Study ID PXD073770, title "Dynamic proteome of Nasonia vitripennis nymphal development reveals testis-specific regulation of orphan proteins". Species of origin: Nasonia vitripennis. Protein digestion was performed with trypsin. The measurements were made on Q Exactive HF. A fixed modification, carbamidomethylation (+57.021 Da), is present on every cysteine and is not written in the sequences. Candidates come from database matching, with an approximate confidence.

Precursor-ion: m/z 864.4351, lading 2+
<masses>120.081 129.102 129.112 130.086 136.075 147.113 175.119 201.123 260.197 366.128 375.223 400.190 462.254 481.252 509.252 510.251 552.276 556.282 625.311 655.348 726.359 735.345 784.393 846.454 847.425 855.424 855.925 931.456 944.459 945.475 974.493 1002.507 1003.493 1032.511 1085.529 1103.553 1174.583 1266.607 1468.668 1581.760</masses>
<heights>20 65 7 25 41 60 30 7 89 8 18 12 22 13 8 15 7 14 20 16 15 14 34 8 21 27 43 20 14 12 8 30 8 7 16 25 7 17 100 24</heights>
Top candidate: RNEGVVEFATYSDLK
Reliability: 0.99
Elemental formula: C76H118N20O26
Theoretical neutral mass: 1726.8526 Da
Error: +1.8 ppm
Explained intensity: 83%
Measured neutral mass: 1726.856 Da
Residues whose order the peaks leave open: R1-E3, G4-V5
Fragment ions: 147.113 y_1; 260.197 y_2; 375.223 y_3; 462.254 y_4; 625.311 y_5; 726.359 y_6; 944.459 y_8; 400.190 b_3; 556.282 b_5; 655.348 b_6; 784.393 b_7; 931.456 b_8; 1002.507 b_9; 1103.553 b_10; 552.276 b_10(2+); 1266.607 b_11; 1468.668 b_13; 1581.760 b_14; 129.102 y_1-H2O; 130.086 y_1-NH3; 1085.529 b_10-H2O; 129.112 a_1; 855.424 prec-H2O(2+); 855.925 prec-NH3(2+); 366.128 int YSD; 120.081 immonium F; 136.075 immonium Y